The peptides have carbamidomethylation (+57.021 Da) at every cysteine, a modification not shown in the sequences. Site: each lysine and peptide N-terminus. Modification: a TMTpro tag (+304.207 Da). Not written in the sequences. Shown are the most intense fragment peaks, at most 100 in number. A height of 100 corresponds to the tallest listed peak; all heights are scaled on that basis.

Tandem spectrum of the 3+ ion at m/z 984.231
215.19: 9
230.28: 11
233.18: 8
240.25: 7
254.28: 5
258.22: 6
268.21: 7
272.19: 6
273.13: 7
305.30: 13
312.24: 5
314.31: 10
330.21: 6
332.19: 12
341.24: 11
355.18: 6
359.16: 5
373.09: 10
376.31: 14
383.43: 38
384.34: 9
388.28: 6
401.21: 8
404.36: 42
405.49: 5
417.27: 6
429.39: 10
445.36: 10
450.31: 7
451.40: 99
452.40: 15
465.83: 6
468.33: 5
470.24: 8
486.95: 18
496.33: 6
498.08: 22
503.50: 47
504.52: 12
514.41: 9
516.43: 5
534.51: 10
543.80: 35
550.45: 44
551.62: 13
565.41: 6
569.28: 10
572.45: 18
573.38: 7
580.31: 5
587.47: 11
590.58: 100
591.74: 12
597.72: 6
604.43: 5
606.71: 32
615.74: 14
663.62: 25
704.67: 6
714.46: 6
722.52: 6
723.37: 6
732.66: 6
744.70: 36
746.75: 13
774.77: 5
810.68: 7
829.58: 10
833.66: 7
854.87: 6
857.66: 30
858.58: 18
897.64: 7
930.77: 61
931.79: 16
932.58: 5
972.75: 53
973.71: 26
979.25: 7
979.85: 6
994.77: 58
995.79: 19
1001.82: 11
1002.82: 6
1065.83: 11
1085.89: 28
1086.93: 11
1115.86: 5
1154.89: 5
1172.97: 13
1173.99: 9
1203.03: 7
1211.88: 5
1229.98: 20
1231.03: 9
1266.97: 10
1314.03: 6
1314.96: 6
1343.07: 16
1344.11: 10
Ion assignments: b3 = 590.58 | y1 = 451.40 | y6 = 994.77 | b7 = 972.75 | b2 = 503.50 | y2 = 550.45 | b1 = 404.36 | b5 = 744.70 | b6 = 857.66 | b8 = 1085.89 | b7+i = 973.71 | y3 = 663.62 | y6^2 = 498.08 | b10 = 1229.98 | y6+i = 995.79 | b3-18 = 572.45 | b6+i = 858.58 | b11 = 1343.07 | y1+i = 452.40 | a1 = 376.31 | b10^2 = 615.74 | y2+i = 551.62 | b3+i = 591.74 | b2+i = 504.52 | b8+i = 1086.93 | y7 = 1065.83 | b11+i = 1344.11 | b5^2 = 373.09 | y9 = 1266.97 | b10+i = 1231.03 | b17^2 = 979.25 | y4 = 810.68 | y5 = 897.64 | b3-18+i = 573.38 | b1+i = 405.49 | b9-18 = 1154.89 | b10-18 = 1211.88
Leading candidate: VVSPGIDLSGLTLQSNAPSM(ox)LVK
Estimated confidence: 0.99
PTMs: oxidation on M20
Formula: C118[13C]14H226N28[15N]4O40S
Calculated monoisotopic mass: 2949.6706 Da
Cleavages seen: 17 of 22
Protein match: Mothers against decapentaplegic homolog 4 (Smad4, P97471)
Taxon: Mus musculus

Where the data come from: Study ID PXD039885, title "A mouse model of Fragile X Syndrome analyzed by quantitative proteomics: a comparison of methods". The specimen is from Mus musculus. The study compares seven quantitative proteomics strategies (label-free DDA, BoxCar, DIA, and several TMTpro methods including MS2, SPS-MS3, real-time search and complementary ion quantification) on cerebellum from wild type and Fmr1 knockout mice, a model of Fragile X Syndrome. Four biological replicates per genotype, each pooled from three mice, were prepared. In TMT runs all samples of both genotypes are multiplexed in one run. The sample: material: cerebellum; tmt mix: wild type and Fmr1 knockout. The proteins were cleaved with trypsin. How were the spectra acquired? On Orbitrap Eclipse, using HCD. Fragments were measured at unit resolution, so match them within 0.5 m/z.